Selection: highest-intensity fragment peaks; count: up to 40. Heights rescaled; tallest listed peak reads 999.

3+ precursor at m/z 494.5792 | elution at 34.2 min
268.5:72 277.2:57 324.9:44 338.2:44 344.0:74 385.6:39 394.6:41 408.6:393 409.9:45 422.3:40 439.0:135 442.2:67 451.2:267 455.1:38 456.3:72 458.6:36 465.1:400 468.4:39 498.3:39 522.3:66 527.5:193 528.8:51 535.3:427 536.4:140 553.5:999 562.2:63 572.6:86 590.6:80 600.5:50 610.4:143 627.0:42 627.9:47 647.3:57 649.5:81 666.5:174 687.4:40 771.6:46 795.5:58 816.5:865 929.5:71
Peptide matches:
  [Carbamidomethyl]-ARLEC[Carbamidomethyl]EINTYR: leaning
  ARLE[Carbamidomethyl]C[Carbamidomethyl]EINTYR: doubtful
Positional isomers that this scan does not fully resolve.
Neutral mass: 1480.716 Da
Ions assigned (top candidate):
268.5 72 ?
277.2 57 ?
324.9 44 ?
338.2 44 y2
344.0 74 ?
385.6 39 ?
394.6 41 ?
408.6 393 b6++
409.9 45 ?
422.3 40 y3-NH3
439.0 135 ?
442.2 67 ?
451.2 267 ?
455.1 38 ?
456.3 72 ?
458.6 36 ?
465.1 400 b7++
468.4 39 ?
498.3 39 ?
522.3 66 b8++
527.5 193 b4
528.8 51 ?
535.3 427 y4-H2O
536.4 140 y4-H2O isotope
553.5 999 y4
562.2 63 ?
572.6 86 b9++
590.6 80 ?
600.5 50 ?
610.4 143 ?
627.0 42 ?
627.9 47 ?
647.3 57 ?
649.5 81 y5-NH3
666.5 174 y5
687.4 40 b5
771.6 46 ?
795.5 58 y6
816.5 865 b6
929.5 71 b7

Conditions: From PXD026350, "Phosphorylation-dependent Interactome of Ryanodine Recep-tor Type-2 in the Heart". organism=Mus musculus. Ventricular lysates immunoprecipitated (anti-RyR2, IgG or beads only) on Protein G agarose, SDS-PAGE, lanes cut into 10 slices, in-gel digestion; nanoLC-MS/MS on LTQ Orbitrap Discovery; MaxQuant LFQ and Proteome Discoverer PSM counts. Recorded for this sample: material: heart ventricle lysate. For digestion, trypsin was used. Spectra were acquired by CID fragmentation; the instrument was LTQ Orbitrap Discovery. Fragment m/z values are accurate only to about 0.5.